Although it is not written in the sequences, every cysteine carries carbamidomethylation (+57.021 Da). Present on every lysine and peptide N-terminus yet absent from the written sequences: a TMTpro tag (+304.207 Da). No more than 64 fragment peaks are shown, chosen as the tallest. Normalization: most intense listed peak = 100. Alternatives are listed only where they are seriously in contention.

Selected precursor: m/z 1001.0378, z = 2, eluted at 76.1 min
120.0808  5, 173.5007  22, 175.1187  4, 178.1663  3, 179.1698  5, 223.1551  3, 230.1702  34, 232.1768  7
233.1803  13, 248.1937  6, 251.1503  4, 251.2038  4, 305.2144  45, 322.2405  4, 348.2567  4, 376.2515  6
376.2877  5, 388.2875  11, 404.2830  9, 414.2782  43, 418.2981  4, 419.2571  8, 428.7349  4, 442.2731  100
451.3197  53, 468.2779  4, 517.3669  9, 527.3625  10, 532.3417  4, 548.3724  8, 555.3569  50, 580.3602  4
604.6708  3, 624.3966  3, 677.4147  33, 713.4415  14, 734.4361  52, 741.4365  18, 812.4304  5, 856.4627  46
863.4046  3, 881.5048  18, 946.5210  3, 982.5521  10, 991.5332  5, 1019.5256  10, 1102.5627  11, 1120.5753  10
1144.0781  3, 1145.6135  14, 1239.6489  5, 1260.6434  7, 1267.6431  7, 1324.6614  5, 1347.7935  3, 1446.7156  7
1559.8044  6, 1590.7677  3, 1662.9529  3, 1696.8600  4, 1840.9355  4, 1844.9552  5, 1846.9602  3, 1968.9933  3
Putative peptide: HLWDYTFGPEK - 0.99
PTMs: only the fixed ones
Calculated mass: 2000.0653 Da
Error: -2.1 ppm
Observed mass: 2000.061 Da
Peak labels:
120.0808  imm F
305.2144  intact tag
414.2782  a1
442.2731  b1
451.3197  y1
527.3625  a2
555.3569  b2
580.3602  y2
677.4147  y3
713.4415  a3
734.4361  y4
741.4365  b3
856.4627  b4
881.5048  y5
982.5521  y6
991.5332  a5
1019.5256  b5
1102.5627  b6-H2O
1120.5753  b6
1145.6135  y7
1239.6489  a7
1260.6434  y8
1267.6431  b7
1324.6614  b8
1446.7156  y9
1559.8044  y10

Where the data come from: Derived from Rattus norvegicus. Sample details: material: whole brain. Peptides were produced with trypsin as the protease. Data were collected with HCD fragmentation on Orbitrap Fusion.